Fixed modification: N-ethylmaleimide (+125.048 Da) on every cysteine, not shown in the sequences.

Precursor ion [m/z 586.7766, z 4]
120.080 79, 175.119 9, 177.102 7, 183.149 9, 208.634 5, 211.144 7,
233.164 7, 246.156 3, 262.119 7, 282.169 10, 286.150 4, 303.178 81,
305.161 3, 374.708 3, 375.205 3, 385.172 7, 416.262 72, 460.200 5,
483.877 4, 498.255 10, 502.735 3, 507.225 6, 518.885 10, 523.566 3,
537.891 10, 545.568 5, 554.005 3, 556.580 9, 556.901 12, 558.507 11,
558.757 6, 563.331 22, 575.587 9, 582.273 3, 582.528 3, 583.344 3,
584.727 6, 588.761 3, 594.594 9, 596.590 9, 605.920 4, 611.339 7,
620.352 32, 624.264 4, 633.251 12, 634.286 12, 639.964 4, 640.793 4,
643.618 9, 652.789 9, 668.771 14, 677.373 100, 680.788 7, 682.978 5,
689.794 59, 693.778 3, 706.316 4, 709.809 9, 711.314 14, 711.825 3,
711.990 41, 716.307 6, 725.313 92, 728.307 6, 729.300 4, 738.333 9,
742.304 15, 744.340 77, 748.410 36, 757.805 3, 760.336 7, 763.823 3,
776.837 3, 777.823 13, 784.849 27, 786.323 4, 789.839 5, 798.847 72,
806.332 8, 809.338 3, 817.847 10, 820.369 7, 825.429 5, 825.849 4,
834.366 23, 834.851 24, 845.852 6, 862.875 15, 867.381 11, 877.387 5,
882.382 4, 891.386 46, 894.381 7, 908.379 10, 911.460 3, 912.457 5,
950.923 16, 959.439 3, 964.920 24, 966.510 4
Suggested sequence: LPSEAIVDTNGAGDAFAGGFLGAR with a calcium ion in place of two protons (+37.947 Da); the site is not settled (highly likely, 90%)
Assignments: 120.08 [imm. F]; 175.12 [y(1)]; 183.15 [a(2)]; 208.63 [y(4)++]; 211.14 [b(2)]; 246.16 [y(2)]; 262.12 [internal GGF]; 282.17 [y(5)++]; 286.15 [y(3)-NH3]; 303.18 [y(3)]; 374.71 [y(8)++]; 375.21 [internal GGFL]; 385.17 [internal PSEA]; 416.26 [y(4)]; 498.26 [b(5)]; 558.51 [y(23)++++]; 558.76 [y(23)++++ isotope]; 563.33 [y(5)]; 582.27 [parent-H2O++++]; 582.53 [parent-H2O++++ isotope]; 583.34 [a(6)]; 588.76 [y(12)++]; 611.34 [b(6)]; 620.35 [y(6)]; 652.79 [y(14)++]; 677.37 [y(7)]; 709.81 [y(15)++]; 748.41 [y(8)]; 760.34 [y(16)++]; 809.34 [y(17)-NH3++]; 817.85 [y(17)++]; 825.43 [b(8)]; 867.38 [y(18)++]; 950.92 [y(20)-NH3++]; 959.44 [y(20)++]; 966.51 [y(10)]

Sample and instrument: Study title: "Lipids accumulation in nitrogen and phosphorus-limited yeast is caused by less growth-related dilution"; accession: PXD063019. Species in the dataset: Yarrowia lipolytica and Rhodotorula toruloides. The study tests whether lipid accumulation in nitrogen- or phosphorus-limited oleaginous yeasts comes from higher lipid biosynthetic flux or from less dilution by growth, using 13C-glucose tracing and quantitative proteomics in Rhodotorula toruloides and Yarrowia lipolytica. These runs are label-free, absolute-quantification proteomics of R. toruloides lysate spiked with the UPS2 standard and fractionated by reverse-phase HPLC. Recorded for this sample: strain: IFO0880; material: cells; method: label-free data-dependent acquisition, Orbitrap Fusion Lumos. The sample was digested using trypsin. These are HCD spectra.